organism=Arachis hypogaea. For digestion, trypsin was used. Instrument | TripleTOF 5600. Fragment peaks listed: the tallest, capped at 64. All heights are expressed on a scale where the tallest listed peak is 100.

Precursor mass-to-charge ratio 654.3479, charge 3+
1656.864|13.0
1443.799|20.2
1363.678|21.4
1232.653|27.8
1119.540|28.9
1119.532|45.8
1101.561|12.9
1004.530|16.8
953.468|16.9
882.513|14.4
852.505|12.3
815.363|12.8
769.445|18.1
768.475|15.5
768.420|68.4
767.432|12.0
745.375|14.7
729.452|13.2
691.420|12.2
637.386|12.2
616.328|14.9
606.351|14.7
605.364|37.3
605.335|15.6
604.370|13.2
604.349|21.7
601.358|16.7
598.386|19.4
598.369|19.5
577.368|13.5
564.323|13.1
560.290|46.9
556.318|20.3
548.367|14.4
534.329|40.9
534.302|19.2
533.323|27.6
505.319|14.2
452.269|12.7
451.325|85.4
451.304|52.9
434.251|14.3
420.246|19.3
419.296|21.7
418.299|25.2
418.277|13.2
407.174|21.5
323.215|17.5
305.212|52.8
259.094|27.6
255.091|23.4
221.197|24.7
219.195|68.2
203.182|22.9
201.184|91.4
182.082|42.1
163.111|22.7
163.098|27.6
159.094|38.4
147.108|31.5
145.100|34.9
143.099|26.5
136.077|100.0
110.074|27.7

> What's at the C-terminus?
Lysine (K).

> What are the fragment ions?
  305.212 whole tag
  420.246 b1
  451.325 y1
  560.290 b7++
  598.386 y2
  605.364 a3
  616.328 b3-NH3
  745.375 b4-NH3
  1004.530 b6
  1101.561 b7-H2O
  1119.540 b7
  1232.653 b8
  1363.678 b9

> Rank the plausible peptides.
(itraq8)-DRGELEDIMFK(itraq8) (confidence 0.98)

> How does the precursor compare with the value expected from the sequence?
Using the theoretical m/z of 654.3589, one obtains an error of -16.8 ppm.

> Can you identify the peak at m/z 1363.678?
The peak at m/z 1363.678 is the ion b9, which here means the first 9 residues (DRGELEDIM), charge 1+.